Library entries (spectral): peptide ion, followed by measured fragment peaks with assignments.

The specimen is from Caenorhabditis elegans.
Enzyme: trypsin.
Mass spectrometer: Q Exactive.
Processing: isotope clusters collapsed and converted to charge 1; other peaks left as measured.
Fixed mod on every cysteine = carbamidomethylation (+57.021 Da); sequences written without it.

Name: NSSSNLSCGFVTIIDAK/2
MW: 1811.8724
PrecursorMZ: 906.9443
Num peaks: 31
147.112 15 y1
152.057 98
159.158 12
159.204 14
159.353 8
173.129 16
174.160 66
201.124 21 y2-NH3
202.082 73 b2
215.138 9 internal TI
218.150 46 y2
226.118 11
243.134 22
333.177 55 y3
336.452 9
392.752 9
442.431 11
446.262 24 y4
551.206 12
586.249 12 b6-NH3
660.391 33 y6
759.461 19 y7
866.317 11
922.459 11
963.553 21 y9
974.999 11
1123.593 20 y10
1210.606 100 y11
1211.583 14
1223.533 42
1726.597 11
Confidence: high